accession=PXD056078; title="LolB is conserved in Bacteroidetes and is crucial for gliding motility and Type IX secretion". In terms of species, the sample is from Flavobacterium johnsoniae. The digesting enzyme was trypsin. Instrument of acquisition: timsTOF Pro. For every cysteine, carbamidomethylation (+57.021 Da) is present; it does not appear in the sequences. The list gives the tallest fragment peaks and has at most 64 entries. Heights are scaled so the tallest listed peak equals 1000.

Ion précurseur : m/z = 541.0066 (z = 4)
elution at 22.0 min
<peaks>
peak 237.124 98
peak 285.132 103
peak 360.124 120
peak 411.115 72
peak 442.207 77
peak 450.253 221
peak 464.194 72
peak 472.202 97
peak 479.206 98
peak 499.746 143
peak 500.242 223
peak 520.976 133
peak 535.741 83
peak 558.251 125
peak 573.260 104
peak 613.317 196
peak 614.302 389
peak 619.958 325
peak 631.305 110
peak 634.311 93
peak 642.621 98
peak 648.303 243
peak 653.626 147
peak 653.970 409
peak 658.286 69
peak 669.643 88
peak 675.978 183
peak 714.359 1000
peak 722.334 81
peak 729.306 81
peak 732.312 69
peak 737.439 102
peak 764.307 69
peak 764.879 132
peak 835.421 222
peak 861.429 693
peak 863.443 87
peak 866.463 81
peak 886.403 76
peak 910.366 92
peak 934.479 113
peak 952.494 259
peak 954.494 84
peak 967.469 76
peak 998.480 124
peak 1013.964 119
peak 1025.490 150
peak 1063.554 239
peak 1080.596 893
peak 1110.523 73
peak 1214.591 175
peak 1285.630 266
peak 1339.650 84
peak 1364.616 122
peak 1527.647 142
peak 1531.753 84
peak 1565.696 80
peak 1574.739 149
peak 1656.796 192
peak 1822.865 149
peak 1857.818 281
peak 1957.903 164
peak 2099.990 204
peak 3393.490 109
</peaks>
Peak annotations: 450.253 [y3 +FQR], 613.317 [y4 +Y], 714.359 [y5 +T], 861.429 [y6 +F], 998.480 [y7 +H], 499.746 [y7^2+], 1656.796 [y13], 1857.818 [y15 +SN], 619.958 [y15^3+], 653.626 [y16^3+ +T], 573.260 [b11-H2O^2+]
Assignment: TTTSNEDKASQHFTYFQR
Estimated probability: 0.90
Alternative assignments: n/a
Mods: none
Chemical formula: C93H137N27O33
Mass error: +4.7 ppm
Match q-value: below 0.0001
Organism: Flavobacterium johnsoniae
Observed mass: 2159.997 Da
Stretches of unproven order: S4-N5, E6-Q11, F16-R18